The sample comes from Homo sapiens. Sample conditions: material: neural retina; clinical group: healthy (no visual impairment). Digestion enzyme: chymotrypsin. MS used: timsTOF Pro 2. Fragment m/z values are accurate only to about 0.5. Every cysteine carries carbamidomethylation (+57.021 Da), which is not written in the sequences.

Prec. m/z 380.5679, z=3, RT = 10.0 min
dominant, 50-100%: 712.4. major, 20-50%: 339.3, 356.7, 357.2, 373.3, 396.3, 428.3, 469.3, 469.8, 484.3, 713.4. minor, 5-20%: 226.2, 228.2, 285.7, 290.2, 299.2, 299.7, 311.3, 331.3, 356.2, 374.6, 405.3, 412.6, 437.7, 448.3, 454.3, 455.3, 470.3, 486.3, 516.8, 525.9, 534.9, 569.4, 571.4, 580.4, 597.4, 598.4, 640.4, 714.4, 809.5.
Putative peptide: ARQKLDPKIA (0.99)
Modified residues: none
Calculated mass: 1138.6822 Da
Explained intensity: 60%
Bonds covered: 8 of 9
Species: Homo sapiens
Peptide ends: one end was not made by the enzyme
Stretches of unproven order: I9-A10
Ions assigned: 712.4 -> b6, 484.3 -> b4, 713.4 -> b6 M+1, 428.3 -> y4, 469.3 -> b8^2+, 356.7 -> b6^2+, 396.3 -> b7-H2O^2+, 405.3 -> b7^2+, 597.4 -> b5, 331.3 -> y3, 809.5 -> b7, 374.6 -> precursor-H2O^3+, 516.8 -> b9-H2O^2+, 525.9 -> b9^2+ or y9-H2O^2+, 290.2 -> b5-H2O^2+, 299.2 -> b5^2+, 228.2 -> b2, 534.9 -> y9^2+, 356.2 -> b3